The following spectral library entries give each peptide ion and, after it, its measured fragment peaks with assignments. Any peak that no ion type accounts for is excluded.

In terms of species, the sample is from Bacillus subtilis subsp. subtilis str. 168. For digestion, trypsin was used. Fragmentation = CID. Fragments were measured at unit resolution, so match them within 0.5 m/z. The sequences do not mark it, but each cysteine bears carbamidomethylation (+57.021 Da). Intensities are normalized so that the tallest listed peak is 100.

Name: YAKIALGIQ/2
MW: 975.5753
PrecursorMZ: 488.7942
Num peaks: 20
147.0 15 y1
207.1 7 a2
235.0 7 b2
260.1 4 y2
317.1 13 y3
363.4 7 b3
430.4 18 y4
476.3 7 b4
479.9 46 precursor-H2O^2
501.4 4 y5
547.4 17 b5
548.5 4 b5 iso1
614.5 13 y6
660.5 41 b6
661.5 8 b6 iso1
717.5 7 b7
742.6 30 y7
743.7 6 y7 iso1
830.6 100 b8
831.6 22 b8 iso1
Estimated confidence: 99%

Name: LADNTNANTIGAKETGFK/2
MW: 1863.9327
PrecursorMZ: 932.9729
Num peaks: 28
452.3 25 y4
581.3 23 y5
683.4 10 b7-NH3
691.5 9 y6-H2O
709.4 24 y6
726.6 9 y14^2
780.5 18 y7
783.6 69 y15^2
786.5 13 a8
797.4 8 b8-NH3
819.6 11 y8-H2O
837.5 100 y8
838.5 24 y8 iso1
841.1 52 y16^2
876.5 8 y17^2
897.6 8 b9-H2O
898.5 11 b9-NH3
950.6 31 y9
1011.5 13 b10-NH3
1051.7 35 y10
1052.7 10 y10 iso1
1148.7 11 y11-NH3
1165.7 43 y11
1166.7 15 y11 iso1
1236.8 28 y12
1350.8 29 y13
1351.9 9 y13 iso1
1413.8 14 b14
Estimated confidence: 99%

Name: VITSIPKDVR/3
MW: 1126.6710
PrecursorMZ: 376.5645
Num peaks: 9
185.1 13 a2
213.1 8 b2
274.2 9 y2
364.6 2 y6^2
418.8 3 b8-H2O^2
427.7 3 b8^2
458.4 100 y8^2
506.0 7 y9-H2O^2
515.0 13 y9^2
Estimated confidence: 99%

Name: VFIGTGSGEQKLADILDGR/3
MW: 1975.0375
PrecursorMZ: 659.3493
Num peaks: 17
219.2 8 a2
460.4 8 y4
553.0 8 b11^2
573.4 9 y5
577.5 16 y17^3
609.4 8 b12^2
688.4 16 y6
702.4 9 b14^2
730.1 29 y14^2
750.1 8 b15-H2O^2
758.9 11 b15^2
759.6 14 y7
780.4 13 y15^2
808.9 62 y16^2
856.7 24 y17-H2O^2
865.6 100 y17^2
939.2 8 y18^2
Estimated confidence: 99%